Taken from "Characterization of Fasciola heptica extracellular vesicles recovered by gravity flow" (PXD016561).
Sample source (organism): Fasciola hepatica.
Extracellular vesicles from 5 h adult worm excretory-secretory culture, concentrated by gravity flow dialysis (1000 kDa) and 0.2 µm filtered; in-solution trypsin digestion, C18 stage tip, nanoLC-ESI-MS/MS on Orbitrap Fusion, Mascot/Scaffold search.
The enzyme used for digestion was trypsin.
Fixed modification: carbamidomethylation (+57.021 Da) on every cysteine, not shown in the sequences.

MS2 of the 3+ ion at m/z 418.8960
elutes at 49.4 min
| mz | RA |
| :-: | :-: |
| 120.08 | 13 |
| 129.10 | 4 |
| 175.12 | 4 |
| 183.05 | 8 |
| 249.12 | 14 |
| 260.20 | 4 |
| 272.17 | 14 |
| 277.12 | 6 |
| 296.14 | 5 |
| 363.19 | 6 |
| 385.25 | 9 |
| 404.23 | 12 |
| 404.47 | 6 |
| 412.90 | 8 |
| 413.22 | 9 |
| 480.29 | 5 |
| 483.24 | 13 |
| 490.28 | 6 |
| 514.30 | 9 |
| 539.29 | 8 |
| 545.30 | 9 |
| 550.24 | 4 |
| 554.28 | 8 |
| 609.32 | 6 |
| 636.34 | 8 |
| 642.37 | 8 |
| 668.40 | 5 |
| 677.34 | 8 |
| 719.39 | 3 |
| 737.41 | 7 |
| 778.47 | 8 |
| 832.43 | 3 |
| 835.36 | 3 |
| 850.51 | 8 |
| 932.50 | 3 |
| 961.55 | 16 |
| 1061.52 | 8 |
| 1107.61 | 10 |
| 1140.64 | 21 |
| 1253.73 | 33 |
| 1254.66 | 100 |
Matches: {"FEQLKEGYLK": 0.99}
Matched intensity: 28%
Backbone bonds with an ion: 8 of 9
Order taken from the database: L9-K10
What each peak is: 260.20 = y(2) +LK; 480.29 = y(4) +GY; 609.32 = y(5) +E; 737.41 = y(6) +K; 850.51 = y(7) +L; 1107.61 = y(9) +EQ; 277.12 = b(2) +FE; 832.43 = b(7); 129.10 = y(1)-H2O; 961.55 = y(8)-NH3; 545.30 = y(9)-H2O^2+; 249.12 = a(2); 412.90 = p-H2O^3+; 413.22 = p-NH3^3+; 120.08 = immonium F